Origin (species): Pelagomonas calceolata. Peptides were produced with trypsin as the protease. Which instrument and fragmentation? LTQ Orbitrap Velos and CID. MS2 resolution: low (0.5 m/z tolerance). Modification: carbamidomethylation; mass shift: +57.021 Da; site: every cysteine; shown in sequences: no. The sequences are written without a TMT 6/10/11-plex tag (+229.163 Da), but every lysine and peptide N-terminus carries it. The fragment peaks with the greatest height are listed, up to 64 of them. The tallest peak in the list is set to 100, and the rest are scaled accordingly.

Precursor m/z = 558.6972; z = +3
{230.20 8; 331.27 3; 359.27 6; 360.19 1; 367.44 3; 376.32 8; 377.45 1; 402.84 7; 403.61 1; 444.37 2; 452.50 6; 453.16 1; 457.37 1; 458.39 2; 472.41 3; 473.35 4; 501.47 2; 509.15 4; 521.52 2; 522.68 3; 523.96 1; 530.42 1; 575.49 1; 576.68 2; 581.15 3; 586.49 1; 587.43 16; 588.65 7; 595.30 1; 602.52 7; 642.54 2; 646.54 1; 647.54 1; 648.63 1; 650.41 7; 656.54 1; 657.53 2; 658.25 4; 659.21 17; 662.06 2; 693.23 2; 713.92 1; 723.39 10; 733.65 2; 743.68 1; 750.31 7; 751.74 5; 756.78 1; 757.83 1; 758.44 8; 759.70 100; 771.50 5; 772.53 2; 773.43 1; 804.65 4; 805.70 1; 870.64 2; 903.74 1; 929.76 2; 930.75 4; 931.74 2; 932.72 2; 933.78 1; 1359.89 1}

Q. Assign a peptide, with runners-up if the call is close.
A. EIDALVAKK, very strong

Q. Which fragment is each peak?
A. 331.27 a1; 367.44 y2^2; 376.32 y1; 377.45 y1+i; 402.84 y3^2; 452.50 y4^2; 472.41 b2; 509.15 y5^2; 587.43 b3; 733.65 y2; 771.50 b5; 772.53 b5+i; 804.65 y3; 805.70 y3+i; 870.64 b6; 903.74 y4

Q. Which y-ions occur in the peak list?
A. y1, y2, y3, y4 and y5.

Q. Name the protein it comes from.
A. Ribosome recycling factor domain-containing protein (PCAL00307_LOCUS14139, A0A7S3ZZ80), residues 205 to 213.

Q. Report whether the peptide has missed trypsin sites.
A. The count is 1, after K8.

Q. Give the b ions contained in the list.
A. b2, b3, b5 and b6.